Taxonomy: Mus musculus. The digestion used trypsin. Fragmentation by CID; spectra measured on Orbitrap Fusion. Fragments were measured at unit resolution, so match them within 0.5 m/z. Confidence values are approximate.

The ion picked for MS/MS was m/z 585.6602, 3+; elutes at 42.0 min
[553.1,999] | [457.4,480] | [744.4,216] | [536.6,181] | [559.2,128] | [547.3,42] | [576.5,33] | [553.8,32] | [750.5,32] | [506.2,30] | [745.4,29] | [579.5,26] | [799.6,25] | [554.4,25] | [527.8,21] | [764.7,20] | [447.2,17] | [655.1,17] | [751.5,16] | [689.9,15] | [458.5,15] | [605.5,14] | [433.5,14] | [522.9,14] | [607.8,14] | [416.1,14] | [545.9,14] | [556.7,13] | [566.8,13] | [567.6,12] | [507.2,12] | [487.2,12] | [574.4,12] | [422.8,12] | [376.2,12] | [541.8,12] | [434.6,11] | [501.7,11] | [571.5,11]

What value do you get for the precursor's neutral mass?
Mass (neutral) 1753.959 Da, computed as (m/z − 1.00728) × 3.

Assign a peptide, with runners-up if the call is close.
[TMT6plex]-EGAK[TMT6plex]S[Phospho]PAEAK[TMT6plex]
Match probability: 0.99

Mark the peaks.
457.4 → b5-H3PO4++
553.1 → p-H3PO4+++
559.2 → y3-NH3
576.5 → y3
744.4 → y5
745.4 → y5 isotope

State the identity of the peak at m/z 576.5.
m/z 576.5 = y3; the last 3 residues (EAK), charge 1+.

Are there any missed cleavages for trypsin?
1, on the C-terminal side of K4.

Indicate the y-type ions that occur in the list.
y3 and y5.

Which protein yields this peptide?
Neurofilament heavy polypeptide (Nefh, P19246), residues 779 to 788.